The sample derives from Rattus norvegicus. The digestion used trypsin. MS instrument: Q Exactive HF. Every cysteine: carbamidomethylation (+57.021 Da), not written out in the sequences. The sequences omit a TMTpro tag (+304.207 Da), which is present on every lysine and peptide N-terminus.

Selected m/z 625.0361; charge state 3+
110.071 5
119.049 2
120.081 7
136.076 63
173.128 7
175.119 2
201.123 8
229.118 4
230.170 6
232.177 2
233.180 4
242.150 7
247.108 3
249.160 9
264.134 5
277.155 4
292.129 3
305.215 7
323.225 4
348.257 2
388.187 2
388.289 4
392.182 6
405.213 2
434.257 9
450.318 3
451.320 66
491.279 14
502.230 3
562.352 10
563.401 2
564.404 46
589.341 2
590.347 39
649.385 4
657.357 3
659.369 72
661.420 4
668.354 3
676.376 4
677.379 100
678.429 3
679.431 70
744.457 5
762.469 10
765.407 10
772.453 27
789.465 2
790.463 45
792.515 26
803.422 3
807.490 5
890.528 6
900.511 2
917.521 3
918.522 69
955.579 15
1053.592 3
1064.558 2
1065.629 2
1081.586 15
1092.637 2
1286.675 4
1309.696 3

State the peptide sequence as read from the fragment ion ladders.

Taking the precursor at m/z 625.0361 with its charge of 3+, we get a neutral mass of 1872.086 Da.

y ladder, read from the C-terminal end, beginning with water plus a proton (19.018):
y1 451.320: +432.302 = K(+304.21)
y2 564.404: +113.084 = L/I
y3 679.431: +115.027 = D
y4 792.515: +113.084 = L/I
y5 955.579: +163.064 = Y
MH+ exceeds the last y ion by 917.51, corresponding to a gap, left open

For the b series, read from the N-terminus and start from a proton (1.007):
b1 434.257: +433.250 = E with the terminal +304.21
b2 491.279: +57.022 = G
b3 590.347: +99.068 = V
b4 677.379: +87.032 = S
b5 790.463: +113.084 = L/I
b6 918.522: +128.059 = Q
b7 1081.586: +163.064 = Y
b9 1309.696: +228.110 = a gap (could be D + L/I, or E + V, or M + P, in either order)
What remains between the final b ion and the whole peptide (MH+, less water)? 545.39 = a gap (could be K(+304.21) + L/I, in either order)

The peptide assignment is EGVSIQYLDLK, for which the calculated mass is 1872.085 Da. These steps cannot tell L from I.

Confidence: very strong, 99%
Peak labels:
136.076,imm(Y)
173.128,SI-28 internal
201.123,SI internal
229.118,LD internal
242.150,IQ internal
249.160,YL-28 internal
264.134,QY-28 internal
277.155,YL internal
292.129,QY internal
305.215,cleaved tag
392.182,YLD internal
405.213,IQY internal
434.257,b1
451.320,y1
491.279,b2
562.352,a3
564.404,y2
590.347,b3
649.385,a4
659.369,b4-18
661.420,y3-18
677.379,b4
679.431,y3
762.469,a5
772.453,b5-18
790.463,b5
792.515,y4
890.528,a6
900.511,b6-18
918.522,b6
955.579,y5
1053.592,a7
1064.558,b7-17
1065.629,y6-18
1081.586,b7
1309.696,b9